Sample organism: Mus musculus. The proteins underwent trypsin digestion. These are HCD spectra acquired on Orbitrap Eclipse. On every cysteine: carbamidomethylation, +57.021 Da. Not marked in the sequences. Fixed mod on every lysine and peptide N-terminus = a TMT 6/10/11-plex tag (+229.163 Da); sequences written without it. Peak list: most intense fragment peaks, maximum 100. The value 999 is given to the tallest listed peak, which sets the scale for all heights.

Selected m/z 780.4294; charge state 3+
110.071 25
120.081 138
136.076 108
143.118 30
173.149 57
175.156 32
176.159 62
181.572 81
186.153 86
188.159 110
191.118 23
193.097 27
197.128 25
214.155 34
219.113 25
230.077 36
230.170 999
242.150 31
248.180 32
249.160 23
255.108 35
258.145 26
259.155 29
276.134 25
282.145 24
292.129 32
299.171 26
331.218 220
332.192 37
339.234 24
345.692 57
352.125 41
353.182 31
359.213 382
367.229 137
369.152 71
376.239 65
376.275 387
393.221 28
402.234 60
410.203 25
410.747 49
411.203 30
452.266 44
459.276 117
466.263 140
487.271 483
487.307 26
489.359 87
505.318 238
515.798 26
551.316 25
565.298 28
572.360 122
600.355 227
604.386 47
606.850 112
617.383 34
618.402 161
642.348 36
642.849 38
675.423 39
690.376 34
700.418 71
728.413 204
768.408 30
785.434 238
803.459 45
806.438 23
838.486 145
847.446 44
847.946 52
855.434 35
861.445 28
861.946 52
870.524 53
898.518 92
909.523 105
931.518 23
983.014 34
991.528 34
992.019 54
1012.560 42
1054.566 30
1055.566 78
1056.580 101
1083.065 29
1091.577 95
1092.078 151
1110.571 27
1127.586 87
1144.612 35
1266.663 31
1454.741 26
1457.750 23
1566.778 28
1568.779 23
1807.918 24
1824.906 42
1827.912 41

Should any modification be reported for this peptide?
No modification to report.

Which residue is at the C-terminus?
Lysine [K].

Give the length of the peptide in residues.
A total of 16 residues.

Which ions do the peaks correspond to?
y1: 376.28
y2: 505.32
y3: 618.40
y5: 838.49
y6: 909.52
y8 2+: 606.85
y12 2+: 806.44
b1: 359.21
b2: 487.27
b3: 600.36
b4: 728.41
b5: 785.43
b6: 898.52
b7: 1012.56
b8: 1127.59
b9 2+: 642.35
b13 2+: 861.45
y2-H2O: 487.31
y13-NH3 2+: 861.95
b5-NH3: 768.41
b8-NH3: 1110.57
b9-NH3: 1266.66
a1: 331.22
a2: 459.28
a3: 572.36
a4: 700.42
a6: 870.52
int(FA-CO): 191.12
int(QL-CO): 214.16
int(FA): 219.11
int(ND): 230.08
int(QL): 242.15
int(FAG): 276.13
int(AGY): 292.13
int(LQG): 299.17
imm(F): 120.08
imm(Y): 136.08
tag ion: 230.17
b9 2+ M+1: 642.85

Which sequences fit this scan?
EQLQGLNDRFAGYIEK (confident, 99%)

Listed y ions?
y1, y2, y3, y5, y6, y8 and y12.